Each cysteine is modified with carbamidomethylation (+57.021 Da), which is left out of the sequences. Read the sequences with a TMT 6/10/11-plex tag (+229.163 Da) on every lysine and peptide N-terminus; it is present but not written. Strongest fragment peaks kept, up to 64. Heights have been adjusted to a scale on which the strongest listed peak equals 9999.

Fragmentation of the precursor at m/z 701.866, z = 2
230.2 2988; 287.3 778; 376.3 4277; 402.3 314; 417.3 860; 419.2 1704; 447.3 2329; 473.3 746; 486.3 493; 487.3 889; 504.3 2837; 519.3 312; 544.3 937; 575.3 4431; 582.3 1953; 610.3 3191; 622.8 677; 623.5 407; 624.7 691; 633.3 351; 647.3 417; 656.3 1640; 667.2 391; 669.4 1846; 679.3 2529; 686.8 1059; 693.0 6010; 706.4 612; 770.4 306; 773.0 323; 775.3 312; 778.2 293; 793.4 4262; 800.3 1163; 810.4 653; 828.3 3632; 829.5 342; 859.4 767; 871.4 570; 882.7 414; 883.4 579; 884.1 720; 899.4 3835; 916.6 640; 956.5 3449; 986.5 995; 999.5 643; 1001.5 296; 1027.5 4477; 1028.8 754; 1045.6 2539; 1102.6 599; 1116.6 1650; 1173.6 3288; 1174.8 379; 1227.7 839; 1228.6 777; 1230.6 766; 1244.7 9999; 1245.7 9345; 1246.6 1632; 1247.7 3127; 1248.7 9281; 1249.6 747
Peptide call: GCYSMAQK
Match probability: 99%
Modified residues: only the fixed ones
Calculated monoisotopic mass: 1401.7150 Da
Share of listed intensity explained: 48%
Bonds covered: 7 of 7
Protein: Tenascin (PAPYR_951, A0ABQ8UT77)
Position in protein: 1224-1231
Species: Paratrimastix pyriformis
Order taken from the database: none
What each peak is: 376.3 (y1); 504.3 (y2); 575.3 (y3); 706.4 (y4); 793.4 (y5); 956.5 (y6); 1116.6 (y7); 287.3 (b1); 447.3 (b2); 610.3 (b3); 828.3 (b5); 899.4 (b6); 1027.5 (b7); 486.3 (y2-H2O); 487.3 (y2-NH3); 679.3 (b4-H2O); 810.4 (b5-H2O); 419.2 (a2); 582.3 (a3); 669.4 (a4); 871.4 (a6); 999.5 (a7); 693.0 (precursor-H2O++); 829.5 (b5 isotope)

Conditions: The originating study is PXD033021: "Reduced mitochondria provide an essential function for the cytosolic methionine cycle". The sample originates from Paratrimastix pyriformis. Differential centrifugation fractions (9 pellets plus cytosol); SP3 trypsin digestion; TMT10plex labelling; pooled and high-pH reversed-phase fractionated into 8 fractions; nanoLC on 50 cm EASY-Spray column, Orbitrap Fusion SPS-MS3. Conditions of this sample: material: cells; tmt channels: differential centrifugation subcellular fractions (LOPIT). Cleaved with trypsin. Note that the data were acquired on Orbitrap Fusion with CID fragmentation. The fragment scans are low resolution (about ±0.5 m/z).